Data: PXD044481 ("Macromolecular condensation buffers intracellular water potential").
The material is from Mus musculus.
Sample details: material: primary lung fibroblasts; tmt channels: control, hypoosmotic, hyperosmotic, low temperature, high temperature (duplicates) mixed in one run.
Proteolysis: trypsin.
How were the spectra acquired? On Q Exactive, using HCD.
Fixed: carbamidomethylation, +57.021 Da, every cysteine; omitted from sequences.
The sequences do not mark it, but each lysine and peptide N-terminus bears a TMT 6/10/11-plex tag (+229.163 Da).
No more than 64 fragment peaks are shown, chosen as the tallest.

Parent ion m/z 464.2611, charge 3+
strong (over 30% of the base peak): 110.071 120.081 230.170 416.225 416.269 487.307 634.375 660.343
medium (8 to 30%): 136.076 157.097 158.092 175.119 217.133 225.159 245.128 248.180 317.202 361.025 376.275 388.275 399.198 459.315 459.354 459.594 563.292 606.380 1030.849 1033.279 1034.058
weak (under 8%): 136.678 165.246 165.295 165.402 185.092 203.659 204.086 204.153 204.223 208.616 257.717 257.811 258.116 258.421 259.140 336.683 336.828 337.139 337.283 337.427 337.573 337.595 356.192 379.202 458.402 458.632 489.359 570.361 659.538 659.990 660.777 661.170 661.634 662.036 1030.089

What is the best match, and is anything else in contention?
SVAFPPFPSGR (confidence 99%)

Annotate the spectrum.
* 175.119 = y1+ +R
* 416.225 = y4+ +PSG
* 208.616 = y4++
* 563.292 = y5+ +F
* 660.343 = y6+ +P
* 379.202 = y7++ +P
* 317.202 = b1+ +S
* 416.269 = b2+ +V
* 487.307 = b3+ +A
* 634.375 = b4+ +F
* 158.092 = y1-NH3+
* 399.198 = y4-NH3+
* 388.275 = a2+
* 459.315 = a3+
* 606.380 = a4+
* 157.097 = int. PS-CO
* 185.092 = int. PS
* 217.133 = int. FP-CO
* 245.128 = int. FP
* 120.081 = immonium F
* 230.170 = whole tag

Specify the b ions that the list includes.
b1, b2, b3 and b4.

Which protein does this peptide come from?
Core histone macro-H2A.2 (Macroh2a2, Q8CCK0), residues 308 to 318.

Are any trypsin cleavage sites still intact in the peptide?
Zero.